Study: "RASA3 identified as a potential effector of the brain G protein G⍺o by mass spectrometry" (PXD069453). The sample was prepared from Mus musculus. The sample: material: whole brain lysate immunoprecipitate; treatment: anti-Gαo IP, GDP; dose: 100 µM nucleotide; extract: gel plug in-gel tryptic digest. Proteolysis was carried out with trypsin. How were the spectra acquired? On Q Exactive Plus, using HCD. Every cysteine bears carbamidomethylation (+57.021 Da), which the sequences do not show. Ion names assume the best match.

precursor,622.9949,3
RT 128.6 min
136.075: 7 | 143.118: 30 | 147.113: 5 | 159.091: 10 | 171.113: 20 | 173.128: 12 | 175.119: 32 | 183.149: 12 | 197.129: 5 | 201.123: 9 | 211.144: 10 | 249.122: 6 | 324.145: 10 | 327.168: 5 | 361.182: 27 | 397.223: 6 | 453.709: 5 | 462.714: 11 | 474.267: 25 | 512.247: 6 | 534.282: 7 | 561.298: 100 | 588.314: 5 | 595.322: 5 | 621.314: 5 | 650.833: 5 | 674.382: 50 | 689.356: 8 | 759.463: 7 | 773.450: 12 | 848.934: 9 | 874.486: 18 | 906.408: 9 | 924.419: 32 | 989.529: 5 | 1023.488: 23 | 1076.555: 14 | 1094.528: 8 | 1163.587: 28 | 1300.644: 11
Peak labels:
- y1 +R, 175.119
- y3 +AD, 361.182
- y4 +L, 474.267
- y5 +S, 561.298
- y6 +L, 674.382
- y7 +V, 773.450
- y9 +SE, 989.529
- y10 +S, 1076.555
- y11 +S, 1163.587
- y12 +H, 1300.644
- y12²⁺, 650.833
- y15²⁺ +PLW, 848.934
- b2 +VA, 171.113
- b10, 1094.528
- a2, 143.118
- internal LS-CO, 173.128
- internal PL-CO, 183.149
- internal LS, 201.123
- internal PL, 211.144
- internal WH, 324.145
- internal PLW, 397.223
- internal PLWH, 534.282
- internal PLWHS, 621.314
- imm(W), 159.091
Putative peptide: VAPLWHSSSEVLSLADR, high, 99%
Modified residues: none | Molecular formula: C83H131N23O26 | Monoisotopic mass: 1865.9636 Da | Explained intensity: 74% | Backbone bonds with an ion: 11 of 16 | Source protein: Signal-induced proliferation-associated 1-like protein 1 (Sipa1l1, Q8C0T5) | Location: 1338-1354 | Species: Mus musculus | Precursor neutral mass: 1865.963 Da | Residues the ladder does not order: V1-A2, P3-W5, S9-E10, A15-D16